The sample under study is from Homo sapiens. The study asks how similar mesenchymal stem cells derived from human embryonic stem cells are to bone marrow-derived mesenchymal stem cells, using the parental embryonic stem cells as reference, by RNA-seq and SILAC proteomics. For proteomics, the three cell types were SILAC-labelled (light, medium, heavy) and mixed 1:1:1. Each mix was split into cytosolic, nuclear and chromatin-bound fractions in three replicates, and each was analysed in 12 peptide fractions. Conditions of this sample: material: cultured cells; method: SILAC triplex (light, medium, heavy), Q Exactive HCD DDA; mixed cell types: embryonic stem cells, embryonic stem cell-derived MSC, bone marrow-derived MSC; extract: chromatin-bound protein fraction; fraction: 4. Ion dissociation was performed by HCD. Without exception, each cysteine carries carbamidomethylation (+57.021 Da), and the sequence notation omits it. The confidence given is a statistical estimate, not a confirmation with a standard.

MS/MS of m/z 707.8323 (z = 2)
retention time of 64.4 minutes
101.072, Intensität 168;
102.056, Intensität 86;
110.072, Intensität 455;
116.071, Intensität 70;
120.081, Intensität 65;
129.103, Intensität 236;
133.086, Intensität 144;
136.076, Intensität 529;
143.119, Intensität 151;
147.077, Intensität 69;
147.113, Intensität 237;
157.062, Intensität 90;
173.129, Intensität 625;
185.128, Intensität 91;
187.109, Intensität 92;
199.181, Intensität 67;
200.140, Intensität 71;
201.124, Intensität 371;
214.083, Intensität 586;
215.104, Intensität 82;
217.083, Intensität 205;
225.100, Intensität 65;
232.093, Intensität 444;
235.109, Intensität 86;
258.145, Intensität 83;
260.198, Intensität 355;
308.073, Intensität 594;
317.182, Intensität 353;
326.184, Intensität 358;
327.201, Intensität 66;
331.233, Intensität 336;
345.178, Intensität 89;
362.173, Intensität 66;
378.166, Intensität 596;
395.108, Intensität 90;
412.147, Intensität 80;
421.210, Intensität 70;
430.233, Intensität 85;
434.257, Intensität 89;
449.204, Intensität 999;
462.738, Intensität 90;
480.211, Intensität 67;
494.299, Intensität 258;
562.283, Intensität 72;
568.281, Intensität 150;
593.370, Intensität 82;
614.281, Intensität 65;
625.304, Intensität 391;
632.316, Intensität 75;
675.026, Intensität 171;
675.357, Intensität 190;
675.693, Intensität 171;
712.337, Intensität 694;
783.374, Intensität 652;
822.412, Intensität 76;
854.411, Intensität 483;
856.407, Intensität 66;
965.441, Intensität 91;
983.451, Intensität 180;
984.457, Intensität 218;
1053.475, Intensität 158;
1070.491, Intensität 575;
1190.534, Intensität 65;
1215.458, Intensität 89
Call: SSGLSEAASGGGQHGL, very strong
Monoisotopic mass: 1413.6484 Da
Matched intensity: 44%
Bond coverage: 9 of 15
Order not fixed by the main ion series: S1-G3, G11-Q13, H14-L16
Fragment ions:
- 101.072: Imm-Q
- 102.056: Imm-E
- 110.072: Imm-H
- 147.077: a2
- 157.062: b2-H2O
- 214.083: b3-H2O
- 232.093: b3
- 258.145: int SGL
- 317.182: a4
- 326.184: y3
- 345.178: b4
- 568.281: y6
- 614.281: b7-H2O
- 625.304: y7
- 712.337: y8
- 783.374: y9
- 854.411: y10
- 965.441: y11-H2O
- 983.451: y11
- 984.457: y11+i
- 1053.475: y12-NH3
- 1070.491: y12